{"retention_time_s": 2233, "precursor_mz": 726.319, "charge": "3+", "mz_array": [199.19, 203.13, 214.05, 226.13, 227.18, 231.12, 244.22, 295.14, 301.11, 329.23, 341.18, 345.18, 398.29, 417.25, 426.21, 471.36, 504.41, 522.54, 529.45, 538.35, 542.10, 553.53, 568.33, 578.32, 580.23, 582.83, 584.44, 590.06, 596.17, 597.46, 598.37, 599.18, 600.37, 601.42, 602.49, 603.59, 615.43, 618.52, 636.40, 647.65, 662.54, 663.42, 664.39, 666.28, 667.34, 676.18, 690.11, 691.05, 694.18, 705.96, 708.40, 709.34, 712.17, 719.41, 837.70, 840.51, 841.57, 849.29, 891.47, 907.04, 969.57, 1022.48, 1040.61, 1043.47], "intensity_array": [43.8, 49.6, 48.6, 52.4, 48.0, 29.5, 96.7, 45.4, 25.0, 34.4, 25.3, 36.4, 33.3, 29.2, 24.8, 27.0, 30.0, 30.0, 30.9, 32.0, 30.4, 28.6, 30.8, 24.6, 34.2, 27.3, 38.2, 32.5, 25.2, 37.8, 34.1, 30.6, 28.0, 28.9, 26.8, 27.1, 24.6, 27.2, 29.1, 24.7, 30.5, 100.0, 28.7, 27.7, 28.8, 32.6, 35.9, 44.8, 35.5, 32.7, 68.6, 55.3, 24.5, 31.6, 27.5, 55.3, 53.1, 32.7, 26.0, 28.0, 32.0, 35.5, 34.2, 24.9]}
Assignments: 244.22 -> y2 | 345.18 -> y3 | 615.43 -> y6 | 840.51 -> y8 | 969.57 -> y9 | 1040.61 -> y10 | 719.41 -> y13 2+ | 849.29 -> y16 2+ | 295.14 -> b2 | 538.35 -> b4
Candidate peptides:
1. M(ox)M(ox)WGSDPYHAEPQQAATPK 99%
Mods: oxidation on M1 and oxidation on M2 | Molecular formula: C94H137N25O31S2 | Monoisotopic mass: 2175.9354 Da | Share of listed intensity explained: 18% | Bond coverage: 10 of 18 | From protein: Protein PRRC2C (Prrc2c, Q3TLH4)

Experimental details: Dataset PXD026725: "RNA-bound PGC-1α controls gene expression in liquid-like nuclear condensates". Derived from Mus musculus. Protein cleavage by trypsin. MS2 resolution: low (0.5 m/z tolerance).